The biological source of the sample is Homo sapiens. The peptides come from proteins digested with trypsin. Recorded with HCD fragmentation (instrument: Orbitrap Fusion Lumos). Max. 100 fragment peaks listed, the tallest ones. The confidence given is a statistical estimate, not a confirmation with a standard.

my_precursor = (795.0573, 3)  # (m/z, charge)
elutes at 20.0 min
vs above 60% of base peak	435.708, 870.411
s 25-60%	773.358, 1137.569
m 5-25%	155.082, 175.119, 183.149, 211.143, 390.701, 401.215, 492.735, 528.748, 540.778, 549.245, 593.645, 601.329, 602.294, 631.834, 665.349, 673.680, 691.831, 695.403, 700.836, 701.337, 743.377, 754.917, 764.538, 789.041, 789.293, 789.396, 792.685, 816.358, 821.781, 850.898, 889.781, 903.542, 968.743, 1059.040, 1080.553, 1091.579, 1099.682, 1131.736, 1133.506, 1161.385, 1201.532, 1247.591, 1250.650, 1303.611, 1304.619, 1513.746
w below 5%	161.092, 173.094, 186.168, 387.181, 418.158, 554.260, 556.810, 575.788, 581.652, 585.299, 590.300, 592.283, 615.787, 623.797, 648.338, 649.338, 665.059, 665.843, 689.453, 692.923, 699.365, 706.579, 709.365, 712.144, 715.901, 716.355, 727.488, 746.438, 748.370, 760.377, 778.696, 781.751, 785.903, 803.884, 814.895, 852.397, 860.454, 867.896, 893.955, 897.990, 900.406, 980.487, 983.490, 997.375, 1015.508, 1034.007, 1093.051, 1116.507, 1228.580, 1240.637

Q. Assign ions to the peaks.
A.
m/z 175.12: y1 +R
m/z 773.36: y6
m/z 387.18: y6++
m/z 870.41: y7 +P
m/z 435.71: y7++
m/z 983.49: y8 +L
m/z 1080.55: y9 +P
m/z 540.78: y9++
m/z 1137.57: y10 +G
m/z 1250.65: y11 +L
m/z 401.22: b3 +GK[GG]T
m/z 601.33: b5 +SL
m/z 716.36: b6 +D
m/z 1133.51: b10
m/z 623.80: b11++ +L
m/z 1303.61: b12 +G
m/z 700.84: b13++ +P
m/z 1513.75: b14 +L
m/z 852.40: y7-H2O
m/z 1228.58: b11-H2O
m/z 691.83: b13-H2O++
m/z 748.37: b14-H2O++
m/z 155.08: int(GP)
m/z 183.15: int(PL-CO)
m/z 211.14: int(PL)
m/z 418.16: int(DTSN)
m/z 701.34: b13++ 13C
m/z 1304.62: b12 13C

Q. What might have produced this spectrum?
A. GK[GG]TSLDTSNDLGPLPPGWEER
Confidence in the match: 0.99

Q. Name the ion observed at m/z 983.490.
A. At m/z 983.490 the ion is y8, which denotes the last 8 residues (LPPGWEER), charge 1+.

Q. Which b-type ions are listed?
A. b3, b5, b6, b10, b11, b12, b13 and b14.

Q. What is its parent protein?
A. E3 ubiquitin-protein ligase NEDD4 (NEDD4, P46934), residues 881 to 901.